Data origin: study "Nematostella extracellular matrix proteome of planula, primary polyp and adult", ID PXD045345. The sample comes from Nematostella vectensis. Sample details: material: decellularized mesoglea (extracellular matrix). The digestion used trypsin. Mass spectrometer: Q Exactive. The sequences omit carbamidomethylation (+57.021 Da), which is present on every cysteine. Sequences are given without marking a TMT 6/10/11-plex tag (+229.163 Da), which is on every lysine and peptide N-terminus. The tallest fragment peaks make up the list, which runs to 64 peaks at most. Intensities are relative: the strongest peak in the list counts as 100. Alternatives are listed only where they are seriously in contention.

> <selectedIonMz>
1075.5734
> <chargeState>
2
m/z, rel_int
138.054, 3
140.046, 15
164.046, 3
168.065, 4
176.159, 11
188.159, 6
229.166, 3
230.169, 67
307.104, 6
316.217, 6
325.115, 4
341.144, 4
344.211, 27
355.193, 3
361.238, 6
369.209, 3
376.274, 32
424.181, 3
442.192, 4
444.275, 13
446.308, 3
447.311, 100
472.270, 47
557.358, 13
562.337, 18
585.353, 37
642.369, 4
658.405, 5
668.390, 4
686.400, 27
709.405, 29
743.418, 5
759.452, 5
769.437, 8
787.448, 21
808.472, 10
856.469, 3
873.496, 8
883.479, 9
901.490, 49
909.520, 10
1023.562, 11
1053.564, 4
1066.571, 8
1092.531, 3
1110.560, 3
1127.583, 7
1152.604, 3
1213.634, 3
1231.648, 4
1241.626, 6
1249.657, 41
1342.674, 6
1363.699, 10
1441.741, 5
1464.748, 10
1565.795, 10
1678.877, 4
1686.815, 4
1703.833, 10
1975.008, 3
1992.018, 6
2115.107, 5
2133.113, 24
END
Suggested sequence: NQLTTNPENTVFDAK
Match confidence: almost certain, 99%
Modified residues: only the fixed ones; Bond coverage: 14 of 14; Organism: Nematostella vectensis
Annotated peaks: whole tag 230.169, a1 316.217, internal-NPE 341.144, b1 344.211, y1 376.274, internal-TNPE 442.192, a2 444.275, y2 447.311, b2 472.270, a3 557.358, y3 562.337, b3 585.353, a4 658.405, b4-H2O 668.390, b4 686.400, y4 709.405, a5 759.452, b5-H2O 769.437, b5 787.448, y5 808.472, a6 873.496, b6-H2O 883.479, b6 901.490, y6 909.520, y7 1023.562, parent-H2O 2+ 1066.571, b8-NH3 1110.560, b8 1127.583, y8 1152.604, a9 1213.634, y9-H2O 1231.648, b9 1241.626, y9 1249.657, b10 1342.674, y10 1363.699, b11 1441.741, y11 1464.748, y12 1565.795, y13 1678.877, b13-NH3 1686.815, b13 1703.833